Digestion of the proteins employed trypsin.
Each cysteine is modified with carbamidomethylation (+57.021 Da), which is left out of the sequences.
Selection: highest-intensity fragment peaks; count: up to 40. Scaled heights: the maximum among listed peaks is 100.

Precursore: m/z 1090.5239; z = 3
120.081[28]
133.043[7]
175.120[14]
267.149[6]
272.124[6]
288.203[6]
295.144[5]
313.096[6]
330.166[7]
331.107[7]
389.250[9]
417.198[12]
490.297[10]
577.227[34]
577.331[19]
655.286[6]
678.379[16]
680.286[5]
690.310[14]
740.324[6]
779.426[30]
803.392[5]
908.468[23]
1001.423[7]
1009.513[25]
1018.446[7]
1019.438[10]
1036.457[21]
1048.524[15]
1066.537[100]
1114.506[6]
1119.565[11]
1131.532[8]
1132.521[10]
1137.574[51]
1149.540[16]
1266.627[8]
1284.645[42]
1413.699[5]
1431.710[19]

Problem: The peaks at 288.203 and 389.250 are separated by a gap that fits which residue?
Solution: Subtraction gives 101.047, which matches the residue mass of threonine (T) (101.048).

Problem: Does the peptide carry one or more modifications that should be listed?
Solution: No modifications to list.

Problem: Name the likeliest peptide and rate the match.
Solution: TTSFNEENLICSTLDLFFAGTETTSTTLR
P(correct): 99%
Alternatives: -

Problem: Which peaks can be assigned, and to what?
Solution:
- y(10), 1066.537
- y(11), 1137.574
- y(12), 1284.645
- y(7), 779.426
- imm F, 120.081
- y(9), 1009.513
- y(8), 908.468
- b(9), 1036.457
- y(5), 577.331
- y(13), 1431.710
- b(10), 1149.540
- y(6), 678.379
- y(10)-H2O, 1048.524
- y(1), 175.120
- int. STLD, 417.198
- y(11)-H2O, 1119.565
- b(9)-NH3, 1019.438
- y(4), 490.297
- b(10)-NH3, 1132.521
- y(3), 389.250
- b(10)-H2O, 1131.532
- y(12)-H2O, 1266.627
- b(9)-H2O, 1018.446
- int. TLD, 330.166
- imm C(cam), 133.043
- int. FF-CO, 267.149
- b(3)-H2O, 272.124
- y(2), 288.203
- int. FF, 295.144
- b(6), 680.286
- y(13)-H2O, 1413.699

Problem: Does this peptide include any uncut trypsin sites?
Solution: No missed cleavages.

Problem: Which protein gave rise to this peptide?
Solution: Cytochrome P450 2J6 (Cyp2j6, O54750), residues 292 to 320 (not unique: other genes encoding it, 1).

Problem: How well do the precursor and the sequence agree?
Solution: +1.6 ppm, based on a calculated m/z of 1090.5221.